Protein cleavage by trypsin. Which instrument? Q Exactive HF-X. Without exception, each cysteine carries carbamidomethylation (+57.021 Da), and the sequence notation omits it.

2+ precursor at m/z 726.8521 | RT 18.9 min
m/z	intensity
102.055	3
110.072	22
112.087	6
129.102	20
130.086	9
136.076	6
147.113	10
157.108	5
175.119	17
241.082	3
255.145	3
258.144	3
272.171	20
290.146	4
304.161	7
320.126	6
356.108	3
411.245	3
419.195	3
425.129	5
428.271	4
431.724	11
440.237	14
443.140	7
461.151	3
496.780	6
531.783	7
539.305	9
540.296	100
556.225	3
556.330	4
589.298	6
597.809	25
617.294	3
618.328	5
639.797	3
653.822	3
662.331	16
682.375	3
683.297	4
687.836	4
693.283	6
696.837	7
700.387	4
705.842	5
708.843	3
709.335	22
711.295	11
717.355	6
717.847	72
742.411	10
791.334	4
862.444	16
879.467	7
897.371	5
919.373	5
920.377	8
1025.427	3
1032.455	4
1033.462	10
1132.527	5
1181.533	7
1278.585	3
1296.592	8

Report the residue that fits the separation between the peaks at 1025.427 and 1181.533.
The match is arginine (R): gap 156.106, residue mass 156.101.

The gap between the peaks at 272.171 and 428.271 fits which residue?
Gap: 156.100 | Match: arginine (R) | Residue mass: 156.101

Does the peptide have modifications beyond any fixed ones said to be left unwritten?
No, there is none to report.

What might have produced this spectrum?
EEDSIHWQRPR
Confidence in the match: very strong

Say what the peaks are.
102.055 a1
110.072 imm(H)
112.087 imm(R-NH3)
157.108 y1-H2O
175.119 y1
241.082 b2-H2O
255.145 y2-NH3
272.171 y2
356.108 b3-H2O
411.245 y3-NH3
428.271 y3
431.724 y6-NH3^2+
440.237 y6^2+
443.140 b4-H2O
461.151 b4
496.780 y7^2+
531.783 y8-NH3^2+
539.305 y4-NH3
540.296 y8^2+
556.225 b5-H2O
556.330 y4
589.298 y9-NH3^2+
597.809 y9^2+
639.797 b10^2+
653.822 y10-NH3^2+
662.331 y10^2+
683.297 a6
693.283 b6-H2O
711.295 b6
717.847 p-H2O^2+
742.411 y5
862.444 y6-NH3
879.467 y6
897.371 b7
1025.427 b8
1181.533 b9
1278.585 b10

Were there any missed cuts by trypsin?
The peptide contains none.

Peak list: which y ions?
y1, y2, y3, y4, y5, y6, y7, y8, y9 and y10.